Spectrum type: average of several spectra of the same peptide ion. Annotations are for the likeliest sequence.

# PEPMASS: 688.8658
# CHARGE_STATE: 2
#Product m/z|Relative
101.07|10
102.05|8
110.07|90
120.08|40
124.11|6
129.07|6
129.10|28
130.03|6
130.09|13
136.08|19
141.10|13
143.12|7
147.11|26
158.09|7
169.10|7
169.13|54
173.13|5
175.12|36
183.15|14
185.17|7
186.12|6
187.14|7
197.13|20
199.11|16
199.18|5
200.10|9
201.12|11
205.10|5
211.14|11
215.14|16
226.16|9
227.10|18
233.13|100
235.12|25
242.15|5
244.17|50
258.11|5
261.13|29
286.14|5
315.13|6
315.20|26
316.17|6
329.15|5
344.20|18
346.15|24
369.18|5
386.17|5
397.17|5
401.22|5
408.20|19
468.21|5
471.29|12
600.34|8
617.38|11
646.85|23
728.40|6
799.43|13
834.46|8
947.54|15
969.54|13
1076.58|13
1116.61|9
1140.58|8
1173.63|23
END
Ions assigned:
  147.11 y1 +K
  244.17 y2 +P
  315.20 y3 +A
  471.29 y5 +GV
  600.34 y6 +E
  728.40 y7 +Q
  799.43 y8 +A
  969.54 y10 +GL
  1116.61 y11 +F
  261.13 b2 +M(+15.99)L
  408.20 b3 +F
  129.10 y1-H2O
  130.09 y1-NH3
  226.16 y2-H2O
  197.13 b2-CH4SO
  344.20 b3-CH4SO
  401.22 b4-CH4SO
  233.13 a2
  242.15 int GLA
  286.14 int EGV
  315.13 int QEG
  329.15 int AQE
  386.17 int AQEG
  101.07 Imm-Q
  102.05 Imm-E
  120.08 Imm-F
Proposed sequence: M(+15.99)LFGLAQEGVAPK
Probability correct: 0.99
Modifications: oxidation on M1
Elemental formula: C62H101N15O18S
Monoisotopic mass: 1375.7170 Da
Bonds covered: 9 of 12
Source protein: D-serine/D-alanine/glycine transporter (cycA, P0AAE0)
Taxon: Escherichia coli

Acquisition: The material is from Escherichia coli. The method of fragmentation was HCD.